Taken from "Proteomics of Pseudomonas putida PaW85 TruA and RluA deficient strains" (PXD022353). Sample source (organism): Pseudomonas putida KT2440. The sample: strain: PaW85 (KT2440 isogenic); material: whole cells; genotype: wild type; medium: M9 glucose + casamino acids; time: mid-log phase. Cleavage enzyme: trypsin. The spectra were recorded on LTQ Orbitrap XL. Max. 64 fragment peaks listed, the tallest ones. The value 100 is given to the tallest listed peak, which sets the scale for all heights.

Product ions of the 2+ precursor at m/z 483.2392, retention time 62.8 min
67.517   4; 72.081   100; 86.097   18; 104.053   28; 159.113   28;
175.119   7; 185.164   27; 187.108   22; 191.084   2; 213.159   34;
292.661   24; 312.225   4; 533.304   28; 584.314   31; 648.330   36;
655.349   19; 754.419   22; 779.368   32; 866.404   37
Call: VSMDSSAIR, firm, 99%
PTMs: none | Formula: C38H68N12O15S | Monoisotopic mass: 964.4648 Da | Error: -1.0 ppm | Backbone bonds with an ion: 5 of 8 | Protein: Methyl-accepting chemotaxis protein McpS (mcpS, Q88E10) | Residues: 135-143 | Measured neutral mass: 964.464 Da | Stretches of unproven order: S5-I8
Fragment assignments:
Imm-V: 72.081
Imm-L/I: 86.097
Imm-M: 104.053
a2: 159.113
y1: 175.119
b2: 187.108
y5: 533.304
y6: 648.330
y7: 779.368
y8: 866.404